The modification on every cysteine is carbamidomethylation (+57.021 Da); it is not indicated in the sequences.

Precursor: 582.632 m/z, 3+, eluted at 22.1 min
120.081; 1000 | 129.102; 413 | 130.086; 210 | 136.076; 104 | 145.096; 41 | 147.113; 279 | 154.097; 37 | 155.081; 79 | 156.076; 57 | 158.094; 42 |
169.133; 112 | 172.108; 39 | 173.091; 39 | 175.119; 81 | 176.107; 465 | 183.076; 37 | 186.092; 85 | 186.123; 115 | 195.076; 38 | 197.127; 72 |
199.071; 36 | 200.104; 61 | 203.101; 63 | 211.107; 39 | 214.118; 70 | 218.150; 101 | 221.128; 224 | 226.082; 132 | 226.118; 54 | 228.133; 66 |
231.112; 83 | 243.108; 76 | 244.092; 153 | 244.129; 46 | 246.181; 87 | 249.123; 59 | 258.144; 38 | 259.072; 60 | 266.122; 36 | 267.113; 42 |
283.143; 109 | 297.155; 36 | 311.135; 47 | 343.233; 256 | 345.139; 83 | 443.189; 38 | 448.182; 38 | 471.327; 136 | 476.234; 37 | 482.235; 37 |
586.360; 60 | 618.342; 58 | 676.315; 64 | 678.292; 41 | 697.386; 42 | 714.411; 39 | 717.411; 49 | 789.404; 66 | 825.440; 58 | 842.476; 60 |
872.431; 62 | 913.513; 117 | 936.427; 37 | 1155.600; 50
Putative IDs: {"FTENVNQAQQDKPVK": "99%"}
PTMs: none
Calculated mass: 1744.8744 Da
Matched intensity: 64%
Bond coverage: 10 of 14
Neutral mass: 1744.874 Da
Order not shown by the fragments: F1-T2, E3-V5, N6-Q7
Matched peaks:
120.081; 1000 = Imm-F | 129.102; 413 = y_1-H2O | 130.086; 210 = y_1-NH3 | 136.076; 104 = ? | 145.096; 41 = ? | 147.113; 279 = y_1 | 154.097; 37 = ? | 155.081; 79 = ? | 156.076; 57 = ? | 158.094; 42 = ? |
169.133; 112 = int(PV-CO) | 172.108; 39 = int(QA-CO) | 173.091; 39 = ? | 175.119; 81 = ? | 176.107; 465 = ? | 183.076; 37 = ? | 186.092; 85 = ? | 186.123; 115 = int(NV-CO) | 195.076; 38 = ? | 197.127; 72 = int(PV) |
199.071; 36 = ? | 200.104; 61 = int(QA) | 203.101; 63 = ? | 211.107; 39 = ? | 214.118; 70 = int(NV) | 218.150; 101 = ? | 221.128; 224 = a_2 | 226.082; 132 = int(EN-H2O) | 226.118; 54 = ? | 228.133; 66 = ? |
231.112; 83 = b_2-H2O | 243.108; 76 = int(NQ) | 244.092; 153 = int(EN) | 244.129; 46 = int(DK) | 246.181; 87 = y_2 | 249.123; 59 = b_2 | 258.144; 38 = ? | 259.072; 60 = ? | 266.122; 36 = ? | 267.113; 42 = ? |
283.143; 109 = ? | 297.155; 36 = ? | 311.135; 47 = ? | 343.233; 256 = y_3 | 345.139; 83 = int(TEN) | 443.189; 38 = int(AQQD) | 448.182; 38 = ? | 471.327; 136 = y_4 | 476.234; 37 = ? | 482.235; 37 = ? |
586.360; 60 = y_5 | 618.342; 58 = ? | 676.315; 64 = ? | 678.292; 41 = ? | 697.386; 42 = y_6-NH3 | 714.411; 39 = y_6 | 717.411; 49 = ? | 789.404; 66 = ? | 825.440; 58 = y_7-NH3 | 842.476; 60 = y_7 |
872.431; 62 = ? | 913.513; 117 = y_8 | 936.427; 37 = ? | 1155.600; 50 = y_10

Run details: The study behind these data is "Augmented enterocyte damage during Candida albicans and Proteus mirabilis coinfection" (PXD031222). Species in the dataset: Candida albicans and Proteus mirabilis HI4320. Sample details: strain: HI4320; medium: KBM cell culture medium; treatment: none (unconditioned medium); time: 5 h. Peptides were generated by digestion with trypsin. Source instrument: Q Exactive HF.